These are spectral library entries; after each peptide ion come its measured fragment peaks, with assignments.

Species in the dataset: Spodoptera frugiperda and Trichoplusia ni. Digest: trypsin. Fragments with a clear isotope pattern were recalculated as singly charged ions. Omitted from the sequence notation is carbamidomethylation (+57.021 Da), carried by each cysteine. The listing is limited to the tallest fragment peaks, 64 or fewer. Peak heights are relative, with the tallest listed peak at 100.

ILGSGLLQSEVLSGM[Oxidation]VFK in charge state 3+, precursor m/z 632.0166
1. pk 120.081 6.1 = F immonium
2. pk 147.113 8.1 = y1
3. pk 175.119 7.4
4. pk 185.165 7.0
5. pk 199.072 4.9 = int SE-H2O
6. pk 199.181 34.7 = a2
7. pk 201.124 4.8 = int LS
8. pk 217.082 9.2 = int SE
9. pk 227.176 16.1 = b2
10. pk 242.150 7.8 = int LQ
11. pk 258.145 4.9 = int LGS
12. pk 287.171 8.2
13. pk 292.098 5.3 = int SGM[Oxidation]
14. pk 294.182 17.1 = y2
15. pk 315.166 11.4 = int LGSG
16. pk 327.127 2.8
17. pk 345.142 6.9 = int QSE
18. pk 369.225 6.2
19. pk 391.164 5.8 = int SGM[Oxidation]V
20. pk 393.252 7.0 = y3
21. pk 400.256 13.6 = a5
22. pk 410.241 7.1 = b5-H2O
23. pk 428.251 27.0 = b5
24. pk 430.278 31.5
25. pk 458.225 4.9 = int LQSE
26. pk 496.312 4.4
27. pk 513.340 15.7 = a6
28. pk 523.326 12.7 = b6-H2O
29. pk 533.312 14.1 = y5-CH4SO
30. pk 539.278 5.5
31. pk 541.336 34.8 = b6
32. pk 556.310 7.8
33. pk 597.306 32.5 = y5
34. pk 603.317 3.7
35. pk 611.811 2.9 = y11-H2O++
36. pk 620.343 35.5 = y6-CH4SO
37. pk 626.425 8.4 = a7
38. pk 636.407 5.7 = b7-H2O
39. pk 654.423 12.4 = b7
40. pk 669.396 4.9
41. pk 684.340 100.0 = y6
42. pk 733.425 36.5 = y7-CH4SO
43. pk 739.407 2.9
44. pk 779.400 2.8
45. pk 782.484 13.2 = b8
46. pk 797.424 72.7 = y7
47. pk 806.343 2.8
48. pk 828.443 5.8
49. pk 832.493 24.7 = y8-CH4SO
50. pk 851.499 10.8 = b9-H2O
51. pk 867.462 2.8
52. pk 885.475 4.5
53. pk 896.493 38.0 = y8
54. pk 961.541 7.5 = y9-CH4SO
55. pk 975.520 6.8
56. pk 980.541 15.7 = b10-H2O
57. pk 984.539 4.2
58. pk 998.555 23.6 = b10
59. pk 1025.535 8.9 = y9
60. pk 1048.571 27.5 = y10-CH4SO
61. pk 1097.623 8.8 = b11
62. pk 1112.570 23.8 = y10
63. pk 1223.605 4.4 = y11-NH3
64. pk 1240.642 10.5
Certainty: 99%